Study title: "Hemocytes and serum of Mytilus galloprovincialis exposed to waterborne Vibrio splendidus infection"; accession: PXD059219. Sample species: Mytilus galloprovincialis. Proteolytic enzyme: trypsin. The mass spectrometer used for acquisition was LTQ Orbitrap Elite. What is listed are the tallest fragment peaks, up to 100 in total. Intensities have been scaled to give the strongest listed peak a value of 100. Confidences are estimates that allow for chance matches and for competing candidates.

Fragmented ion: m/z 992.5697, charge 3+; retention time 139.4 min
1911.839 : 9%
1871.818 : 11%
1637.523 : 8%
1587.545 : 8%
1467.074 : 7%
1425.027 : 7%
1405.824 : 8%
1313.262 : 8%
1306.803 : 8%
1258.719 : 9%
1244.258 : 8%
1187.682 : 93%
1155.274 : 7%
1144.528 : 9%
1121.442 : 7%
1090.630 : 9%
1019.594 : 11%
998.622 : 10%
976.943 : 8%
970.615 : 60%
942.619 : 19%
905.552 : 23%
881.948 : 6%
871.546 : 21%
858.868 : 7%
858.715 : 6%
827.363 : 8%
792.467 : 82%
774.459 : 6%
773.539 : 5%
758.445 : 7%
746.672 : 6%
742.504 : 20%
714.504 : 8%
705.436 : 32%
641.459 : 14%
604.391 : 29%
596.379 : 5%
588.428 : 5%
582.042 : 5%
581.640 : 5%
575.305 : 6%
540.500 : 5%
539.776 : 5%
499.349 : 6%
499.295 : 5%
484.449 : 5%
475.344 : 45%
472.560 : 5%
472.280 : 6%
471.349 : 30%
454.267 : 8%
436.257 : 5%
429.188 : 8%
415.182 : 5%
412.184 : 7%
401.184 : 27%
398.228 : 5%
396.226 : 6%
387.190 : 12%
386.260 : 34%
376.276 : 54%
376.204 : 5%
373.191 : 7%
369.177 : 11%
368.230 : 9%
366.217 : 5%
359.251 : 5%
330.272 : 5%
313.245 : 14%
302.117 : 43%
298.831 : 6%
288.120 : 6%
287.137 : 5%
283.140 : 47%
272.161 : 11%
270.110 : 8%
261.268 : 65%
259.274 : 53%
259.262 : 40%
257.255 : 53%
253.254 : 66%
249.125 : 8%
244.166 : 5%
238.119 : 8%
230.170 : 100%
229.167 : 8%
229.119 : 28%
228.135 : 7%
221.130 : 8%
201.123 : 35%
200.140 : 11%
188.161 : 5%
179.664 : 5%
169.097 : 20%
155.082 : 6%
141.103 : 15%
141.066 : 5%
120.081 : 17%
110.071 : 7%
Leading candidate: VETGIIK[+229.1629]PGM[+15.9949]VVTFAPANISTEVK[+229.1629], 95%
Formula: C129[13C]8H229N29[15N]2O39S; Calculated monoisotopic mass: 2974.6819 Da; Precursor mass error: +1.8 ppm; Share of listed intensity explained: 50%; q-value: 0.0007; Stretches of unproven order: V1-E2, T3-G4, I5-K7, P8-F14
Interpreted peaks:
230.170  cleaved tag
1187.682  y9
792.467  y5
970.615  b7
376.276  y1
283.140  int PAN
475.344  y2
302.117  int PGM[+15.9949]
201.123  a2
705.436  y4
604.391  y3
229.119  b2
401.184  int PGM[+15.9949]V
905.552  y6
942.619  a7
120.081  imm F
641.459  int GIIK[+229.1629]
387.190  b4
369.177  b4-H2O
272.161  int TGI
1019.594  y7
1258.719  y10
1090.630  y8
270.110  int ETG-H2O
396.226  int PANI
774.459  y5-H2O
288.120  int ETG
359.251  y1-NH3